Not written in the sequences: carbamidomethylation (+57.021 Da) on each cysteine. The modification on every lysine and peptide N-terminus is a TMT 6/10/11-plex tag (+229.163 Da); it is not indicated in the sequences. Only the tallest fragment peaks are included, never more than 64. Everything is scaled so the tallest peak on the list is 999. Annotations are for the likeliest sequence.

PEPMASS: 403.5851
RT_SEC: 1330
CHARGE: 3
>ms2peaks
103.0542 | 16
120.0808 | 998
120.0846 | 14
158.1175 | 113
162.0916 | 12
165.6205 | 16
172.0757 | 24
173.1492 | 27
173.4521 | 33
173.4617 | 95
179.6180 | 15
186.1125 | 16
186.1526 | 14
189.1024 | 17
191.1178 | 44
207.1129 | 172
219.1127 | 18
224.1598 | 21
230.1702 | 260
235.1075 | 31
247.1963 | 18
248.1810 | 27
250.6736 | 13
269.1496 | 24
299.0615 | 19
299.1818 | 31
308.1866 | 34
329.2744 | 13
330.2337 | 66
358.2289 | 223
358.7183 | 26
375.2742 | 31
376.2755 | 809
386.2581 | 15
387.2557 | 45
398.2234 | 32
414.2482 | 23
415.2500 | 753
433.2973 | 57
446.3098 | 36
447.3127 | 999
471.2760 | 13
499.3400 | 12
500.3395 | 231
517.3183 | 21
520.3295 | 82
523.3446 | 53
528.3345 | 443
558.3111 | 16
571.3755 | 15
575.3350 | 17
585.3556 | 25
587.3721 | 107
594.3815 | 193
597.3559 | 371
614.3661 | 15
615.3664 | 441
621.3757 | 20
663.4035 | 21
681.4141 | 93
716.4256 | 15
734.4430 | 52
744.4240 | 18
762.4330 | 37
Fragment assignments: 376.28: y1, 447.31: y2, 224.16: y2++, 594.38: y3, 681.41: y4, 358.23: b1, 415.25: b2, 528.33: b3, 615.37: b4, 762.43: b5, 663.40: y4-H2O, 398.22: b2-NH3, 597.36: b4-H2O, 744.42: b5-H2O, 330.23: a1, 387.26: a2, 500.34: a3, 587.37: a4, 734.44: a5, 191.12: int FA-CO, 207.11: int SF-CO, 219.11: int FA, 235.11: int SF, 120.08: imm F, 230.17: intact tag
Peptide: QGLSFAK (confidence 99%)
Elemental formula: C50[13C]8H95N11[15N]2O14; Calculated monoisotopic mass: 1207.7331 Da; Error: +0.3 ppm; Matched intensity: 86%; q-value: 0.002; Protein: Acrosin (ACR, P10323); Position in protein: 380-386; Order not shown by the fragments: none

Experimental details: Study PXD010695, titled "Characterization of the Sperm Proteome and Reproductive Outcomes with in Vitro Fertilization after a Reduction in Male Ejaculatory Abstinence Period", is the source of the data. Sample organism: Homo sapiens. The sample: material: sperm from semen; clinical group: normal. Protein cleavage by trypsin. Mass spectrometer: Orbitrap Fusion. Fragmentation method: HCD.